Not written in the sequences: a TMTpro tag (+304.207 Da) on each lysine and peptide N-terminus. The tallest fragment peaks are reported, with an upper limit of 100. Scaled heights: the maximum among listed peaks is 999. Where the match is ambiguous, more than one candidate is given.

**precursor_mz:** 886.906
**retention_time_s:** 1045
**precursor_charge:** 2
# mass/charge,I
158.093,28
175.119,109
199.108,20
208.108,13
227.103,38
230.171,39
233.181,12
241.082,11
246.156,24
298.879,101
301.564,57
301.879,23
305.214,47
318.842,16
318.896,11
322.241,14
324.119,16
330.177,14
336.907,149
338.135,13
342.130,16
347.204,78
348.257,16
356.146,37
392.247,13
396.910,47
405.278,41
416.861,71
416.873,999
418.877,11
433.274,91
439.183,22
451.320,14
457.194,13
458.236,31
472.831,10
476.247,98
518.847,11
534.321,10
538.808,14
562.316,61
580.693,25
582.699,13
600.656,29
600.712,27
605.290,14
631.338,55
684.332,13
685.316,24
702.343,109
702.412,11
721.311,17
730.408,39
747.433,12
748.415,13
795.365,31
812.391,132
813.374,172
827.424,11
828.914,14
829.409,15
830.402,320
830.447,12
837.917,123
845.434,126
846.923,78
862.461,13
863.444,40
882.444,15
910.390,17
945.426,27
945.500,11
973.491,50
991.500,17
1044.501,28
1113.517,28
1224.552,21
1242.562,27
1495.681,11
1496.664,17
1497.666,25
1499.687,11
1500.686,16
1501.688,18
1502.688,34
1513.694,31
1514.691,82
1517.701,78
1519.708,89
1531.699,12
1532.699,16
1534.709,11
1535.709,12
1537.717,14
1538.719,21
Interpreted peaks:
175.119 → y1
246.156 → y2
347.204 → y3
476.247 → y4
605.290 → y5
702.343 → y6
830.402 → y7
945.426 → y8
1044.501 → y9
433.274 → b1
562.316 → b2
158.093 → y1-NH3
330.177 → y3-NH3
458.236 → y4-H2O
684.332 → y6-H2O
685.316 → y6-NH3
812.391 → y7-H2O
813.374 → y7-NH3
1113.517 → y10-H3PO4
1242.562 → y11-H3PO4
631.338 → b3-H3PO4
730.408 → b4-H3PO4
845.434 → b5-H3PO4
973.491 → b6-H3PO4
405.278 → a1
534.321 → a2
837.917 → parent-H3PO4^2
199.108 → int PE-CO
227.103 → int PE
338.135 → int PEE-H2O
356.146 → int PEE
457.194 → int PEET
305.214 → tag ion
Candidates, best first: {"QES[Phospho]VDQPEETAR": 0.99}
Modified residues: phosphorylation on S3 | Molecular formula: C63[13C]7H115N18[15N]2O31P | Bond coverage: 11 of 11 | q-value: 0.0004 | Taxon: Mus musculus

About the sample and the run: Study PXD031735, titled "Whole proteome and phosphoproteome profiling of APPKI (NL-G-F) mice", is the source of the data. Sample origin: Mus musculus. Cleavage enzyme: trypsin. Instrument: Q Exactive HF, HCD.